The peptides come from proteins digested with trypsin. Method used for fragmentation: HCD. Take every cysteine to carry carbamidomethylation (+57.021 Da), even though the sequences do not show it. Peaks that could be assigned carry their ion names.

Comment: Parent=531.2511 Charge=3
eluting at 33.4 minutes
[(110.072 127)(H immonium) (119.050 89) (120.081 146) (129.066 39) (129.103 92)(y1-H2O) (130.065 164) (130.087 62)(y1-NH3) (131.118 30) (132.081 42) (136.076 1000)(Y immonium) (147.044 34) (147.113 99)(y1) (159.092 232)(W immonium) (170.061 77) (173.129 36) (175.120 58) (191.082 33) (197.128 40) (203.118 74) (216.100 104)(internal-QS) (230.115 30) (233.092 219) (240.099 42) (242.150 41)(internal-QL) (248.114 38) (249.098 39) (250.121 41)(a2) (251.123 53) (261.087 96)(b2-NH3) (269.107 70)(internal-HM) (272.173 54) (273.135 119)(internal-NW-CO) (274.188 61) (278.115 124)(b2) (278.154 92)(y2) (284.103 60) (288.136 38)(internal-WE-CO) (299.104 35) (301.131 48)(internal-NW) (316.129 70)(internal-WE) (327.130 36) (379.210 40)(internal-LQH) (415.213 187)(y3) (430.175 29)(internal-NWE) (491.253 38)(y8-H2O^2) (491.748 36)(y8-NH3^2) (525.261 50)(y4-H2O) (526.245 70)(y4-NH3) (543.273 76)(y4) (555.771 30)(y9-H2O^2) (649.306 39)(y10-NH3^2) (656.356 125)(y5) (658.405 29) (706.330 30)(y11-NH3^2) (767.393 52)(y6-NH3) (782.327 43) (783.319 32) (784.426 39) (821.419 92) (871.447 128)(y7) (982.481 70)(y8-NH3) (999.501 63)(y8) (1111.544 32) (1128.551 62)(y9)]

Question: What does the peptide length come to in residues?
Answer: It contains 12 residues.

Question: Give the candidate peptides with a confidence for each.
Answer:
#1 YNWEQSQLQHMK - 99%